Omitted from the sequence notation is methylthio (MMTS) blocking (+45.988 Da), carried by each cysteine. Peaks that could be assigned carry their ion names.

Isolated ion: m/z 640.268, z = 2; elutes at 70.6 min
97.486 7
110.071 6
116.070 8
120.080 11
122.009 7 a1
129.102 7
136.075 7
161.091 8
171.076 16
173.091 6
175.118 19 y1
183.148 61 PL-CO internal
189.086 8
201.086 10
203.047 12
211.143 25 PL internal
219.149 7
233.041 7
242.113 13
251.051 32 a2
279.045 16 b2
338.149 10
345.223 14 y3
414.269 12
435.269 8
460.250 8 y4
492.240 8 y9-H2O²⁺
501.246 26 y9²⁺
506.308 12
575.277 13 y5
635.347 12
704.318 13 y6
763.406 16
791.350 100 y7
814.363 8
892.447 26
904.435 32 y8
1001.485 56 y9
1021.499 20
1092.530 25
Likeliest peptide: CEPLSEDDVAR
Confidence in the match: almost certain, 99%
Theoretical neutral mass: 1278.5220 Da
Bonds covered: 8 of 10
Precursor neutral mass: 1278.521 Da

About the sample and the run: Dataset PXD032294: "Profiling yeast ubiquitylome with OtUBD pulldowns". The sample originates from Saccharomyces cerevisiae. Experimental condition: material: whole cell lysate, affinity pulldown eluate; medium: YPD; time: mid-exponential phase. Proteolysis was carried out with trypsin. Source instrument: Q Exactive.